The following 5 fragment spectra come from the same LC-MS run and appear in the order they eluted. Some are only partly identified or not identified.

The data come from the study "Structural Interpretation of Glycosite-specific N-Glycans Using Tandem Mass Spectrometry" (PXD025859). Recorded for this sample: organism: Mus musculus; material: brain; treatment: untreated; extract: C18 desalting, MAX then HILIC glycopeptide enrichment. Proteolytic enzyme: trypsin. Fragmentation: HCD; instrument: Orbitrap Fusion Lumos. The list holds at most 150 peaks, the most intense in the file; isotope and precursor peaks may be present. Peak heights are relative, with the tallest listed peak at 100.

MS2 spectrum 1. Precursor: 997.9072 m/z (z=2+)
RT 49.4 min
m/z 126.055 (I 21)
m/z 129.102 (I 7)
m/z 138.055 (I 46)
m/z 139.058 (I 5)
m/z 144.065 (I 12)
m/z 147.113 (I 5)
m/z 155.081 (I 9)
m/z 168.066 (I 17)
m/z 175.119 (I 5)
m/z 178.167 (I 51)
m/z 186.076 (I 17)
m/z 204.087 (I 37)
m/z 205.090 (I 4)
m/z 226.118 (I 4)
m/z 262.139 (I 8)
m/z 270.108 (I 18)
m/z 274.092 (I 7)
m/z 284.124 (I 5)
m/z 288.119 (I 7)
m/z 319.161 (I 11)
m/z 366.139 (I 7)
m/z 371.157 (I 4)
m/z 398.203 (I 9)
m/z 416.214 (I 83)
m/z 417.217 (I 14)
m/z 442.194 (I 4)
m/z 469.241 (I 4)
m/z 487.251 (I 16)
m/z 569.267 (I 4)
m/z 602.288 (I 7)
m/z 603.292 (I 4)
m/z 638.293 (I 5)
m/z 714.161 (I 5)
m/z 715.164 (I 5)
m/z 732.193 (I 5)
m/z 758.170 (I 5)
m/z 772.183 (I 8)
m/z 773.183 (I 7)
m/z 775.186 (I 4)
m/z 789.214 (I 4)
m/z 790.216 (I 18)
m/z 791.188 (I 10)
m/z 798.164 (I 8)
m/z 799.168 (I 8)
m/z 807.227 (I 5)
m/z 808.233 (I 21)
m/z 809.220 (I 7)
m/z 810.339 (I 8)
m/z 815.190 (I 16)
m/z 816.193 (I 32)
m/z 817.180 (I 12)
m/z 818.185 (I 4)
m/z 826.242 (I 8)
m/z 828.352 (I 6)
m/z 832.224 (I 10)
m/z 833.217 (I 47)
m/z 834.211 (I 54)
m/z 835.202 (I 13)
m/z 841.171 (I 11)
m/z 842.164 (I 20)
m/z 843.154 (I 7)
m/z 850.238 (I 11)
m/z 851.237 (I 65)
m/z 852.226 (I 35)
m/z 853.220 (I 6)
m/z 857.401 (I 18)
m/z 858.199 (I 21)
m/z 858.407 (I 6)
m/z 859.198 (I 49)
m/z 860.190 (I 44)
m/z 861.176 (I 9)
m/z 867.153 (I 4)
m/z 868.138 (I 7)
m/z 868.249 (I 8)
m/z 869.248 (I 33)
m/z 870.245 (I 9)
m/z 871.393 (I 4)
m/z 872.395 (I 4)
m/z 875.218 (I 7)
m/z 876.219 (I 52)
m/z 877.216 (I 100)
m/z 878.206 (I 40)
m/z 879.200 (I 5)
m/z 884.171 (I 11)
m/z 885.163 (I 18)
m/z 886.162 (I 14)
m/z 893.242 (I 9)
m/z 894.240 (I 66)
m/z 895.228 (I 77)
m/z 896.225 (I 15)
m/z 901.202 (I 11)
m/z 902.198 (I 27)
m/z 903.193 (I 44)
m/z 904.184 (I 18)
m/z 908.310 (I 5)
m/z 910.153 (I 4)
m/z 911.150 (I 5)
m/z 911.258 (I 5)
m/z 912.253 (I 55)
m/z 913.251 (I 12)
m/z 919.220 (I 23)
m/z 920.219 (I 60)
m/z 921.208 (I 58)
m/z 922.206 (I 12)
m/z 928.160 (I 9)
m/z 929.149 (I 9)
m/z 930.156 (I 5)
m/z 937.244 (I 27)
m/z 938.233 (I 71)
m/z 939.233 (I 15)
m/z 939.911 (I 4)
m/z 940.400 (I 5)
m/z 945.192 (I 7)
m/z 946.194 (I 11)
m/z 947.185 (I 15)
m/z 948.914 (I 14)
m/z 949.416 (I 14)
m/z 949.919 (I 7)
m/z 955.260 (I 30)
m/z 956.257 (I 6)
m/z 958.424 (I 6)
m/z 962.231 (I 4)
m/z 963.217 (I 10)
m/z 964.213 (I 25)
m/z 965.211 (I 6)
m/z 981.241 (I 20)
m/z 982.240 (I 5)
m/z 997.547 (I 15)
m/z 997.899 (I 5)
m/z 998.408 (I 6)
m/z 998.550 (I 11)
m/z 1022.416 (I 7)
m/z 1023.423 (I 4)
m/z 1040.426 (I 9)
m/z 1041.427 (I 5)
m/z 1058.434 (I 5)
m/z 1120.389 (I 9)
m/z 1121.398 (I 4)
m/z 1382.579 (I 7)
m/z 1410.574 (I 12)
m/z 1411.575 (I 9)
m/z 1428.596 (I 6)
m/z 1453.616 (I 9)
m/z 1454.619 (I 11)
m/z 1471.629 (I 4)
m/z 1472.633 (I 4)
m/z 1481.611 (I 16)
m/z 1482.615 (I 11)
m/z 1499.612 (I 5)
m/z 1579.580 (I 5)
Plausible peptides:
  GPEERS[+79.9663]GDETPGSEAPGDK [about even]
  GPEERSGDET[+79.9663]PGSEAPGDK [about even]
The peaks do not settle the modification site.
Neutral mass: 1993.800 Da
Interpreted peaks, taking the likeliest candidate: 416.214 (y4), 857.401 (y9), 1481.611 (b15-98), 487.251 (y5), 948.914 (precursor-98^2), 417.217 (y4 isotope), 949.416 (precursor-98^2 isotope), 1410.574 (b14-98), 1482.615 (b15-98 isotope), 319.161 (y3), 398.203 (y4-18), 1040.426 (b10-98), 1120.389 (b10-18), 1411.575 (b14-98 isotope), 155.081 (b2), 262.139 (y2), 810.339 (b8-98), 129.102 (y1-18), 949.919 (precursor-98^2 2nd isotope), 998.408 (precursor^2 isotope), 858.407 (y9 isotope), 1579.580 (b15), 638.293 (b6-98), 908.310 (b8), 997.899 (precursor^2), 1041.427 (b10-98 isotope), 284.124 (b3), 147.113 (y1), 469.241 (y5-18), 1121.398 (b10-18 isotope), 569.267 (b5)

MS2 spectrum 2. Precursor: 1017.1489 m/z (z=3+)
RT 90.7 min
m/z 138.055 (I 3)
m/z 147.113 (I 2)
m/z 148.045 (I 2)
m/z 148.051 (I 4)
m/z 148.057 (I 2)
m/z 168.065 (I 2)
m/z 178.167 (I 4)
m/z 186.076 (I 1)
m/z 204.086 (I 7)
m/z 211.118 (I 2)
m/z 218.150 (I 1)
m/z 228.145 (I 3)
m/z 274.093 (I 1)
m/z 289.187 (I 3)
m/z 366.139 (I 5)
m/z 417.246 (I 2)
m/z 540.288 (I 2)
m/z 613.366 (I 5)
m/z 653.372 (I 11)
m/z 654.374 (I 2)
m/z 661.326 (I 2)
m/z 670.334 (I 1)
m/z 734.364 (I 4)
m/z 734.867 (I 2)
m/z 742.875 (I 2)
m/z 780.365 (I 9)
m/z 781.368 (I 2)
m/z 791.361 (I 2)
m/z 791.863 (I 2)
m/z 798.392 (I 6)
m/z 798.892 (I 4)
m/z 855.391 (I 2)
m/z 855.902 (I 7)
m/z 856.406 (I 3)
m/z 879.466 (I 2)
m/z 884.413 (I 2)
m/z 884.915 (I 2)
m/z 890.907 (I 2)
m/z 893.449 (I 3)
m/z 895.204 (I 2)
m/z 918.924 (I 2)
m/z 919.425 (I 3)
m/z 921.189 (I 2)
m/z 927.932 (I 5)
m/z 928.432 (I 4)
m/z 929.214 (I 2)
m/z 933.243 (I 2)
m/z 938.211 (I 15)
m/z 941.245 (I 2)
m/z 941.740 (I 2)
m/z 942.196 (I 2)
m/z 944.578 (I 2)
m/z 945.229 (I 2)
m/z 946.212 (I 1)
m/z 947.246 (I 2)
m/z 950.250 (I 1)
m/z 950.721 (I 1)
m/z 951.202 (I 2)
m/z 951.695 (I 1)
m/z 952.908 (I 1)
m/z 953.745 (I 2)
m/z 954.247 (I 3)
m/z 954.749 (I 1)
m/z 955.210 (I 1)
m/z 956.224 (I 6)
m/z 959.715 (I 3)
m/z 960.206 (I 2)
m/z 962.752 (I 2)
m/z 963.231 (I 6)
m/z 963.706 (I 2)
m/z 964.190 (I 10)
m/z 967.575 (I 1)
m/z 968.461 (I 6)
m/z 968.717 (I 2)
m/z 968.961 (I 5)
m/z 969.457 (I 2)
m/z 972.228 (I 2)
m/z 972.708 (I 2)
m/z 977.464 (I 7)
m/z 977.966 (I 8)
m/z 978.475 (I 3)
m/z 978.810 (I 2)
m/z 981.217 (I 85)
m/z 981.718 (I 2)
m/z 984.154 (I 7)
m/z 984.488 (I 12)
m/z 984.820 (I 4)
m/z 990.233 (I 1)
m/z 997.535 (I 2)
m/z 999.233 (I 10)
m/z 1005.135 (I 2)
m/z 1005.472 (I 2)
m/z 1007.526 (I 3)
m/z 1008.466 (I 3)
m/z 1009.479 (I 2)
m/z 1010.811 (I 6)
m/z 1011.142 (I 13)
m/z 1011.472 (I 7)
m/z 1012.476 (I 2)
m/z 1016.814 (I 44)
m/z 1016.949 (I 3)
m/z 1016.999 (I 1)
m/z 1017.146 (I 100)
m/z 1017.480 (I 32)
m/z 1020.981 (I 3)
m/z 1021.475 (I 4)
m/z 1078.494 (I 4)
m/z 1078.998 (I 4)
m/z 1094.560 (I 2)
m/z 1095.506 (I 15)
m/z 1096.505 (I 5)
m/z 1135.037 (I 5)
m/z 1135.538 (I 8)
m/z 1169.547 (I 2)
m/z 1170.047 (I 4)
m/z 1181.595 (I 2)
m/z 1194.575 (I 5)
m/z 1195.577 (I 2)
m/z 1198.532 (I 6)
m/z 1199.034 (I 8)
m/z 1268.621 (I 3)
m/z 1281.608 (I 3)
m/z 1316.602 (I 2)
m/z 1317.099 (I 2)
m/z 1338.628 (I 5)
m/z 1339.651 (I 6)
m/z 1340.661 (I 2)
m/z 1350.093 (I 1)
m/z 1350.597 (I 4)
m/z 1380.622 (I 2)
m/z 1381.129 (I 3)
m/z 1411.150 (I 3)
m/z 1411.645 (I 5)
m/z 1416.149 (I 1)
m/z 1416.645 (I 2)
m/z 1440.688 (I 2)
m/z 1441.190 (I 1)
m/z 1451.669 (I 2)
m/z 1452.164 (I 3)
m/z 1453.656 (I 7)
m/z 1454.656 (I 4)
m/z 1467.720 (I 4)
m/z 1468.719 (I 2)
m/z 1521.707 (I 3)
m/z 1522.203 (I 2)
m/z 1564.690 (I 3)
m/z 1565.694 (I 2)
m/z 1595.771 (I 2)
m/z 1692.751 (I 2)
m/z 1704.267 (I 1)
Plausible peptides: no reliable match
Neutral mass: 3048.425 Da

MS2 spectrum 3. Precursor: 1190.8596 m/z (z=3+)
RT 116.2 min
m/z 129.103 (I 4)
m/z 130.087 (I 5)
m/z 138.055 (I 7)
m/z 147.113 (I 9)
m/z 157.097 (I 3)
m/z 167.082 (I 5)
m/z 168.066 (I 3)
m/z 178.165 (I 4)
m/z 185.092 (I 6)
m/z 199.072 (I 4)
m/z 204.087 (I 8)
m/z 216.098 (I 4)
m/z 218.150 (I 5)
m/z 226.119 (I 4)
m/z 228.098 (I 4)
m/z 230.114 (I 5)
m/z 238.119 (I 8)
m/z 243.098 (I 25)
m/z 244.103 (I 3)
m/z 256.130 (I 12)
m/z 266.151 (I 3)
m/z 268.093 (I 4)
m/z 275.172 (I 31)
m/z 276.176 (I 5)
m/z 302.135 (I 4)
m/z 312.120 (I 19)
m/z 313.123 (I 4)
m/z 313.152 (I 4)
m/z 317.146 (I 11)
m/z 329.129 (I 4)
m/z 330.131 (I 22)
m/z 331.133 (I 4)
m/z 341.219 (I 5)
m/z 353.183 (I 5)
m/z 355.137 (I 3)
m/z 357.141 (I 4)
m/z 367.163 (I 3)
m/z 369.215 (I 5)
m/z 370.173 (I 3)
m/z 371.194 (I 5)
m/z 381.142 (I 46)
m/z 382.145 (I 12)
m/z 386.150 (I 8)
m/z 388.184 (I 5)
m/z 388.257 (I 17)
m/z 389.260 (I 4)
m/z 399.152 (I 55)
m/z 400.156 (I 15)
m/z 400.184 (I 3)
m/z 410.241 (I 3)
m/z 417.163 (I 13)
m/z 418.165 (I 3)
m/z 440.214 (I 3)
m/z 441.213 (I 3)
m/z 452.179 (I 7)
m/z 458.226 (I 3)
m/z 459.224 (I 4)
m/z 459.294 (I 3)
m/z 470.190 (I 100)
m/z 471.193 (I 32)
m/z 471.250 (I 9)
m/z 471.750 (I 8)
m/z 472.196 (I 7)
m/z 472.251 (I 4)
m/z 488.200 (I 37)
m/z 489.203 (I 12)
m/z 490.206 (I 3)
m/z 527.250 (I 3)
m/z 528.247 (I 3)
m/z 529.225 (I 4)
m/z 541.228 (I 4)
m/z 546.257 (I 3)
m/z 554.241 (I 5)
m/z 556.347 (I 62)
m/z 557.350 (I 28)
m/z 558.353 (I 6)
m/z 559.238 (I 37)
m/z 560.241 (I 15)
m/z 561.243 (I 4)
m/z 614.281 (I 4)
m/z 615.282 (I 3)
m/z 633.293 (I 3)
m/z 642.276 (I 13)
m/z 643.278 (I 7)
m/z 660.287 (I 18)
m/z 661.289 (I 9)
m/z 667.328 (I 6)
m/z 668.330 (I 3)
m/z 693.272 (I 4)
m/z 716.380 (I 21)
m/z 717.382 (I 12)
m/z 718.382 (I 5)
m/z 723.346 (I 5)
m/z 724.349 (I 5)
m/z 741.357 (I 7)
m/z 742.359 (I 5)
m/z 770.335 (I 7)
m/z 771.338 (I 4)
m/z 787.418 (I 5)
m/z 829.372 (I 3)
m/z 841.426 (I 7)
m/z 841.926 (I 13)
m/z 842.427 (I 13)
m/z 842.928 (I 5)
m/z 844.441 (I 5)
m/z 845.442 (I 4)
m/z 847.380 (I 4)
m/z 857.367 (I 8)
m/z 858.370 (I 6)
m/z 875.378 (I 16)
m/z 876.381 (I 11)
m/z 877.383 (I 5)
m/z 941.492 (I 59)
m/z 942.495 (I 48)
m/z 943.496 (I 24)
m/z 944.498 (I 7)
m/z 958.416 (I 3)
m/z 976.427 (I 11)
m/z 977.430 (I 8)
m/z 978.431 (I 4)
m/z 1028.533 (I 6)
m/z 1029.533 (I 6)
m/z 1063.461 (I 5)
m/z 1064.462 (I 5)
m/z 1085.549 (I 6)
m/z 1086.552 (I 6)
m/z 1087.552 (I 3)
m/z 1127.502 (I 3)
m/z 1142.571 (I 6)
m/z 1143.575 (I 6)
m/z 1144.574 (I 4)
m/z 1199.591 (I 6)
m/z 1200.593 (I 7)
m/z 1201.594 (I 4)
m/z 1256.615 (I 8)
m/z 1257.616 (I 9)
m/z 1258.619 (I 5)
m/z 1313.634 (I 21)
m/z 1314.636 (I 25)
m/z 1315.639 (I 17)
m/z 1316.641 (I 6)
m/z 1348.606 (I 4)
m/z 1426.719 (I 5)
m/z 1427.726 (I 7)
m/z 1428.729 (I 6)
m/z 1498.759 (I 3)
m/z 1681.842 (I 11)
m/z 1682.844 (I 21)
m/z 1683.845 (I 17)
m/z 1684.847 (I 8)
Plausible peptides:
  AESSAATQS[+79.9663]PSVSSSSSGAEPSALGGGGGSPGAC[+57.0215]PALGAK picked at isotope +1 [less likely]
  AESSAAT[+79.9663]Q[+0.9840]SPSVSSSSSGAEPSALGGGGGSPGAC[+57.0215]PALGAK [less likely]
  AESSAAT[+79.9663]QSPSVSSSSSGAEPSALGGGGGSPGAC[+57.0215]PALGAK picked at isotope +1 [less likely]
Neutral mass: 3569.557 Da (M+1 peak)
Interpreted peaks, taking the likeliest candidate: 556.347 (y6), 941.492 (y10), 942.495 (y10 isotope), 275.172 (y3), 557.350 (y6 isotope), 1314.636 (y16 isotope), 943.496 (y10 2nd isotope), 716.380 (y7), 1313.634 (y16), 1682.844 (y20 isotope), 1683.845 (y20 2nd isotope), 1315.639 (y16 2nd isotope), 388.257 (y4), 841.926 (y20^2 isotope), 842.427 (y20^2 2nd isotope), 256.130 (int PSA), 717.382 (y7 isotope), 1681.842 (y20), 317.146 (int SSAA), 471.250 (y10^2), 1257.616 (y15 isotope), 147.113 (y1), 238.119 (int PSA-18), 471.750 (y10^2 isotope), 1684.847 (y20 3rd isotope), 386.150 (int PGAC[+57.0215]), 1256.615 (y15), 1427.726 (y17 isotope), 944.498 (y10 3rd isotope), 841.426 (y20^2), 1200.593 (y14 isotope), 558.353 (y6 2nd isotope), 1143.575 (y13 isotope), 1316.641 (y16 3rd isotope), 1199.591 (y14), 1142.571 (y13), 1085.549 (y12), 1428.729 (y17 2nd isotope), 1028.533 (y11), 1029.533 (y11 isotope), 1086.552 (y12 isotope), 844.441 (y9), 1258.619 (y15 2nd isotope), 369.215 (int PSAL), 718.382 (y7 2nd isotope), 1426.719 (y17), 218.150 (y2), 276.176 (y3 isotope), 554.241 (int PGAC[+57.0215]PA), 230.114 (int SAA), 842.928 (y20^2 3rd isotope), 371.194 (int PSVS), 787.418 (y8), 130.087 (y1-17), 216.098 (int SGA), 129.103 (y1-18), 389.260 (y4 isotope), 1201.594 (y14 2nd isotope), 329.129 (int AC[+57.0215]P), 472.251 (y10^2 2nd isotope), 1144.574 (y13 2nd isotope), 357.141 (b4-18), 313.152 (int SPGA), 845.442 (y9 isotope), 226.119 (int PGA), 410.241 (int PALGA), 458.226 (int PSVSS), 1087.552 (y12 2nd isotope), 459.294 (y5)

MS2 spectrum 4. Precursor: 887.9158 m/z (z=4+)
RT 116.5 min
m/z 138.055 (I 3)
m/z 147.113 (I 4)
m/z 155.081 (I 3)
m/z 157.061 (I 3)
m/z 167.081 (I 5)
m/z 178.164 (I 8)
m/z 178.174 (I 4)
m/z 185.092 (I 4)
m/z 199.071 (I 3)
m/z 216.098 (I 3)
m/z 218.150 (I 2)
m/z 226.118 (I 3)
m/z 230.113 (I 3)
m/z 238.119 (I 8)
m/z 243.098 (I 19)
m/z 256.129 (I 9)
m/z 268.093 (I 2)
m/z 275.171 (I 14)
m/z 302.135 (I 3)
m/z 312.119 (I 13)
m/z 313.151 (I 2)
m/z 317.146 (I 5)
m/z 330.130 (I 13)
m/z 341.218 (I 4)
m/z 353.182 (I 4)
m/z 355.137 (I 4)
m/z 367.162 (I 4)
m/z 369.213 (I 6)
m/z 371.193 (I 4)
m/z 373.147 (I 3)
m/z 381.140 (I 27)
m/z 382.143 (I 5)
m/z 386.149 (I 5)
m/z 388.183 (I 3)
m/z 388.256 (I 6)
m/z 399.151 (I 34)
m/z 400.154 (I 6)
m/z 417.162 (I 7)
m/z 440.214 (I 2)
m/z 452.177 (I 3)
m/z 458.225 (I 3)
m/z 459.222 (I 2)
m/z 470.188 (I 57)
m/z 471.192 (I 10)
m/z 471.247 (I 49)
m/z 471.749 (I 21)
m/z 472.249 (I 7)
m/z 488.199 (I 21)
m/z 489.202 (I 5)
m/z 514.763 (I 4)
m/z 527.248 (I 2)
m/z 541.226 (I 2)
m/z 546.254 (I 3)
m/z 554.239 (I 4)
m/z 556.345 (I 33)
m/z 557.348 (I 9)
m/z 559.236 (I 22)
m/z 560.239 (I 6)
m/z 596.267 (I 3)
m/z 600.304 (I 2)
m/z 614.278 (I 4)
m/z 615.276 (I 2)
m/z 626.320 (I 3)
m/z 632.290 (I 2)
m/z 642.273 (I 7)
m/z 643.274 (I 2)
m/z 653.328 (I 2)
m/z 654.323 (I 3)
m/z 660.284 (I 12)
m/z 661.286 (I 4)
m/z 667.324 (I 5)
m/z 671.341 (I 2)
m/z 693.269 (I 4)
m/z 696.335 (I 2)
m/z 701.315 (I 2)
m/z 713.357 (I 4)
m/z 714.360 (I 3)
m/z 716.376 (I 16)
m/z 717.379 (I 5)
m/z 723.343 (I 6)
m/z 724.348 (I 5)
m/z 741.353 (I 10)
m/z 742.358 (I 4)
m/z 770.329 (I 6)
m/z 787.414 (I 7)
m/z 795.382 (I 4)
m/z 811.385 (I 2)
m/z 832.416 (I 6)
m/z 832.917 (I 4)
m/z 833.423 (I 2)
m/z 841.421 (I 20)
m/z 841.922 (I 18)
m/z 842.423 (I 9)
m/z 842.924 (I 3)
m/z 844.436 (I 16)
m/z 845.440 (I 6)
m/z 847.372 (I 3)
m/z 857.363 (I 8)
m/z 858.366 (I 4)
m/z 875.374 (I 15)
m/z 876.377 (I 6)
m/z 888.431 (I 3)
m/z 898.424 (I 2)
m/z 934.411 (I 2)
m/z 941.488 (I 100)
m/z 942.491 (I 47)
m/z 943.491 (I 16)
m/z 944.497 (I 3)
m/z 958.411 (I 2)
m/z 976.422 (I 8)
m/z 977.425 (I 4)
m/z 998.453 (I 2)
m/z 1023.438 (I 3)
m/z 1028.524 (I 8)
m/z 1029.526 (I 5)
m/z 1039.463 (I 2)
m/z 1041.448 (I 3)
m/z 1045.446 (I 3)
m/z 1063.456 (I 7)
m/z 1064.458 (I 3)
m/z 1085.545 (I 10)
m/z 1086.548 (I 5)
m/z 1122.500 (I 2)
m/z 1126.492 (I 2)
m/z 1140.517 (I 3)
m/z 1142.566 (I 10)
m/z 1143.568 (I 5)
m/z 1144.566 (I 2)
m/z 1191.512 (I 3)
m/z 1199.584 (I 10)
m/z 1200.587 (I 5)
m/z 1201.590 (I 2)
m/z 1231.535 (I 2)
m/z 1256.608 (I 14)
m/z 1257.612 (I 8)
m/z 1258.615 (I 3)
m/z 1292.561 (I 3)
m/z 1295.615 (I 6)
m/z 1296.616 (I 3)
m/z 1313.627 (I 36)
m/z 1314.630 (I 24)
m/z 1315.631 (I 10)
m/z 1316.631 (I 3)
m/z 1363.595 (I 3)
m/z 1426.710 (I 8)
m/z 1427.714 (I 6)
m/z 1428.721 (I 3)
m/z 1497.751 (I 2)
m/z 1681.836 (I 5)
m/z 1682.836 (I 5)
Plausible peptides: unassigned
Neutral mass: 3547.634 Da

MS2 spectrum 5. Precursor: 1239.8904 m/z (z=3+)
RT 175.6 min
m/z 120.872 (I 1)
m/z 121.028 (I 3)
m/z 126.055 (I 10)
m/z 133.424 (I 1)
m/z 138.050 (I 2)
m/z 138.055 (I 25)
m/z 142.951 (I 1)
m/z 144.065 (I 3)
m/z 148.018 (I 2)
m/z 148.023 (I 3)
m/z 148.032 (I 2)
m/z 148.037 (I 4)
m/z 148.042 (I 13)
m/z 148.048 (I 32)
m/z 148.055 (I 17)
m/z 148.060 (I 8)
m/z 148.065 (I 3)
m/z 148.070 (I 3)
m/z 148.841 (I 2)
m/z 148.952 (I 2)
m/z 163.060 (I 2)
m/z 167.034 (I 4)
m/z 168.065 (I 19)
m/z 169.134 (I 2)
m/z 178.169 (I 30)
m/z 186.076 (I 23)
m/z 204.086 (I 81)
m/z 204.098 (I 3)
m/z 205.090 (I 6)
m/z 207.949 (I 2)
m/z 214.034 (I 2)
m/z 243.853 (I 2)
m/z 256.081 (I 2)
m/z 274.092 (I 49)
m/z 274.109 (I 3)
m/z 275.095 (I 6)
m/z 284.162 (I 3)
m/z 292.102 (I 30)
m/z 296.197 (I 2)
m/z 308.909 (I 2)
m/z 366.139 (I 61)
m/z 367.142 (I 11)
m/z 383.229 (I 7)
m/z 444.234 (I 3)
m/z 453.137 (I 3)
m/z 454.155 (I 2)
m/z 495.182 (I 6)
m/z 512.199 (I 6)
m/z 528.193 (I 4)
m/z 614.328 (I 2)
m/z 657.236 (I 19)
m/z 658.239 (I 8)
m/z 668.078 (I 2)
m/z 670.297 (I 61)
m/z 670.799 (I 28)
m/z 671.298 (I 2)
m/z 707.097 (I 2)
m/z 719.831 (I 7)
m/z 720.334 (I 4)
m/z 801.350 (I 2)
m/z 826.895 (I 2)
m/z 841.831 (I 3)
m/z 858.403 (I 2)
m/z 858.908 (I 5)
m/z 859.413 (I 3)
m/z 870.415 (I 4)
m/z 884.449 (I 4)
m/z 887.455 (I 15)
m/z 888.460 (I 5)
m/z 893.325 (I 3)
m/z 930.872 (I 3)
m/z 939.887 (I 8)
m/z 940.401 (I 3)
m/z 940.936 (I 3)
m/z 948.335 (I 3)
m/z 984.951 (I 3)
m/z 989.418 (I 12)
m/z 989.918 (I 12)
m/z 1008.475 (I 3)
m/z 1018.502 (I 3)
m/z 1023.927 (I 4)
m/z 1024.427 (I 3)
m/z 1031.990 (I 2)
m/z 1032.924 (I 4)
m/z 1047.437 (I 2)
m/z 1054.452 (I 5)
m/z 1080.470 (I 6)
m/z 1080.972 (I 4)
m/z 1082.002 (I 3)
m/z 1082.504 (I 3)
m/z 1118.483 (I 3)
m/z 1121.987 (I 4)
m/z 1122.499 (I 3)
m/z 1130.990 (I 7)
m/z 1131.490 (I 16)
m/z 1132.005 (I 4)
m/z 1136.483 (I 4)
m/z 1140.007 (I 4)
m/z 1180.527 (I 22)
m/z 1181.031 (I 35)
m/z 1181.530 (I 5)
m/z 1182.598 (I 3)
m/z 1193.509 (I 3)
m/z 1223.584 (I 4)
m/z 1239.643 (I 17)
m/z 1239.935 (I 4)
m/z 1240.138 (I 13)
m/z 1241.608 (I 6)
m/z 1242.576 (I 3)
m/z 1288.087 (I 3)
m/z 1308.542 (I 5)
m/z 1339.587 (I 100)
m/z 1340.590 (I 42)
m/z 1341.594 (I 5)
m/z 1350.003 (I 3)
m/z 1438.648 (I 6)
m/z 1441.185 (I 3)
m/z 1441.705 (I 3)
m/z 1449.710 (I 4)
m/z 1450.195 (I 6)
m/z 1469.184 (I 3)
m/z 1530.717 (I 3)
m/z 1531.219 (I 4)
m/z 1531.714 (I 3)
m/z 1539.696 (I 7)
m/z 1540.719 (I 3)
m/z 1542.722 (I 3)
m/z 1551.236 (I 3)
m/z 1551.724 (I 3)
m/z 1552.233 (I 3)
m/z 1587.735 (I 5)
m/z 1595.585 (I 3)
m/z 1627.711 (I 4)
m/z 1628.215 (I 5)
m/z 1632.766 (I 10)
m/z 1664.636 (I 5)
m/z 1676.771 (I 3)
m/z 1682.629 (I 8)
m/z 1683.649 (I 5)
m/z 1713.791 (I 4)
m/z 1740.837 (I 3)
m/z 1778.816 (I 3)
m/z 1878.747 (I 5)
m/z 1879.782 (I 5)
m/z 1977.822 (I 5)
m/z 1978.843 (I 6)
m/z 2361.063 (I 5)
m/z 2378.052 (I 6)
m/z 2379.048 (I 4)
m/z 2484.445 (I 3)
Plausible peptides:
  VGLVEDS[+79.9663]PSTAGDGDDSPVVSLTVPSTS[+79.9663]PPSSSGLSR picked at isotope +1 [more likely than not]
  VGLVEDSPS[+79.9663]TAGDGDDSPVVSLTVPSTS[+79.9663]PPSSSGLSR picked at isotope +1 [less likely]
The peaks do not settle the modification site.
Neutral mass: 3716.649 Da (M+1 peak)
Interpreted peaks, taking the likeliest candidate: 1339.587 (y13), 670.297 (y13^2), 1340.590 (y13 isotope), 670.799 (y13^2 isotope), 887.455 (y9), 1682.629 (b17), 719.831 (y14^2), 1539.696 (y15), 383.229 (int SPVV), 1241.608 (y13-98), 1438.648 (y14), 2378.052 (b24), 1664.636 (b17-18), 1878.747 (b19), 1977.822 (b20), 1341.594 (y13 2nd isotope), 888.460 (y9 isotope), 1054.452 (y10), 1308.542 (b13), 720.334 (y14^2 isotope), 1136.483 (b11), 2379.048 (b24 isotope), 870.415 (y17^2), 284.162 (int SPV), 1595.585 (b16), 1441.705 (y15-98), 453.137 (int S[+79.9663]PST), 1193.509 (b12), 1469.184 (y30^2), 1118.483 (b11-18), 444.234 (y9^2), 671.298 (y13^2 2nd isotope), 1047.437 (b10-18), 296.197 (int PVV), 826.895 (y16^2)